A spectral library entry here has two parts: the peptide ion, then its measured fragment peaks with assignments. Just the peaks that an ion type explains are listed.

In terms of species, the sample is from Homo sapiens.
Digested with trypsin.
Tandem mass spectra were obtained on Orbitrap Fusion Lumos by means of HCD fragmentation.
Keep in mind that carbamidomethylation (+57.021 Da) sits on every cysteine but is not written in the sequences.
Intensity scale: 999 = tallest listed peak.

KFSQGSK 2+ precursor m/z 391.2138
129.102 462 y1-H2O
130.086 277 y1-NH3
147.113 329 y1
216.134 93 y2-H2O
234.145 429 y2
276.167 28 b2
382.210 52 precursor-H2O^2
382.706 28 precursor-NH3^2
531.261 34 b5-NH3
548.284 999 b5
607.322 103 a6
617.305 64 b6-H2O
635.317 201 b6
653.329 116 y6
Posterior probability: 85%